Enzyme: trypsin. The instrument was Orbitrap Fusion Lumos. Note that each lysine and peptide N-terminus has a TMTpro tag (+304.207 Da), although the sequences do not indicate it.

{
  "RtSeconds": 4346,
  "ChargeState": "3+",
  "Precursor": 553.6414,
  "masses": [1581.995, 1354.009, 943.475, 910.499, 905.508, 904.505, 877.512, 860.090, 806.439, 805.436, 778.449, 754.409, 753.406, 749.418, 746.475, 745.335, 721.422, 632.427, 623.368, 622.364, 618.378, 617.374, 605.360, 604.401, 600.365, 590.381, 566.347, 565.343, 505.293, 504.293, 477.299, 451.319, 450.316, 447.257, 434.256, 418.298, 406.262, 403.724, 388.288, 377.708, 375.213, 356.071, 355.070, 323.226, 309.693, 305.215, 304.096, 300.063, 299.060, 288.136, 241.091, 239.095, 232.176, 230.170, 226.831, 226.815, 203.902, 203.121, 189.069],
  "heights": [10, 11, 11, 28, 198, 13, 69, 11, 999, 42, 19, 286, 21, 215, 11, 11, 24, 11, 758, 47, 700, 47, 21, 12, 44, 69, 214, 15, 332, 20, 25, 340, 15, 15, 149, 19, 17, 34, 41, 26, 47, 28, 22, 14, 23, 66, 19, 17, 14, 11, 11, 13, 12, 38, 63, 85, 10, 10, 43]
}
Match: EALMGVMGDK
Assignment confidence: 99%
Modifications: only the fixed ones; Molecular formula: C59[13C]14H125N13[15N]4O21S2; Precursor mass error: -0.3 ppm; Intensity explained: 85%; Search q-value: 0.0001; Stretches of unproven order: none
Annotation: b5+ = 806.439; y3+ = 623.368; b3+ = 618.378; y1+ = 451.319; b2+ = 505.293; y4+ = 754.409; b4+ = 749.418; y2+ = 566.347; b6+ = 905.508; b1+ = 434.256; a6+ = 877.512; a3+ = 590.381; whole tag = 305.215; b3-H2O+ = 600.365; internal MG = 189.069; y6+ = 910.499; y4++ = 377.708; a2+ = 477.299; a4+ = 721.422; y3-H2O+ = 605.360; internal MGD = 304.096; a5+ = 778.449; a1+ = 406.262; internal MGV = 288.136